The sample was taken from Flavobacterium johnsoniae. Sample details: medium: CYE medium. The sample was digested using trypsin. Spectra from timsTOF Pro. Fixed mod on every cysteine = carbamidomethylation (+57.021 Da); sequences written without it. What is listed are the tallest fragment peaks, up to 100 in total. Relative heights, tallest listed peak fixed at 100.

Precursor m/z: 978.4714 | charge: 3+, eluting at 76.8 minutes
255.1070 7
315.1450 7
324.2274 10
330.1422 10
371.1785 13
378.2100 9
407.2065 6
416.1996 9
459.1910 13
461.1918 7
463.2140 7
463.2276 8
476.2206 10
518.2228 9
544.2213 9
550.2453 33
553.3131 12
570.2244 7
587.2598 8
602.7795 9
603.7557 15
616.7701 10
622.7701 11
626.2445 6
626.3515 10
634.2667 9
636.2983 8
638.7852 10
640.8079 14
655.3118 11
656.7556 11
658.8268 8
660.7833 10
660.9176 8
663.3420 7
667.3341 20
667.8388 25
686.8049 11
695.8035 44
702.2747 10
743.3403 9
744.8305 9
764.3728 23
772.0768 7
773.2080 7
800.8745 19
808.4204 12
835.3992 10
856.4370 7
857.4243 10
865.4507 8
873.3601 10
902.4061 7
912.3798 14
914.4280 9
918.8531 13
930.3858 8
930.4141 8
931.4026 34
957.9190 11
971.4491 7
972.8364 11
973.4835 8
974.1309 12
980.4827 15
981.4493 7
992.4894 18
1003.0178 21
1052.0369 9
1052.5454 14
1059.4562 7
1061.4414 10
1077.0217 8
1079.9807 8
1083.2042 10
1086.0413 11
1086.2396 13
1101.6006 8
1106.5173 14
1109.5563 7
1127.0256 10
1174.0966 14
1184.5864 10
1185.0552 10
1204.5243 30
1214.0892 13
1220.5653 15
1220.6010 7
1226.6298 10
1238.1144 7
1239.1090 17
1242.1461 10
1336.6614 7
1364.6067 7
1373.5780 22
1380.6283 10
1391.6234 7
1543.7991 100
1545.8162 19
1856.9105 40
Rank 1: GTNWQDEVFQNAPIINNDLTISGGSDK - 99%
PTMs: none | Monoisotopic mass: 2932.3839 Da | Matched intensity: 36% | Observed mass: 2932.392 Da | Order not shown by the fragments: G1-W4, Q10-A12, P13-I14, D18-L19, G23-K27
Peak identities:
m/z 255.11: b3-H2O
m/z 324.23: internal PII
m/z 459.19: b4
m/z 463.21: y5
m/z 550.25: y6
m/z 570.22: b5-NH3
m/z 587.26: b5
m/z 658.83: y13-NH3++
m/z 663.34: y7
m/z 667.33: y13++
m/z 667.84: y13++ 13C
m/z 702.27: b6
m/z 764.37: y8
m/z 856.44: y17-NH3++
m/z 912.38: b8-H2O
m/z 930.39: b8
m/z 992.49: y10
m/z 1052.04: y20++
m/z 1052.55: y20++ 13C
m/z 1059.46: b9-H2O
m/z 1106.52: y11
m/z 1174.10: y22++
m/z 1220.57: y12
m/z 1238.11: y23++
m/z 1373.58: b12-NH3
m/z 1543.80: y15
m/z 1856.91: y18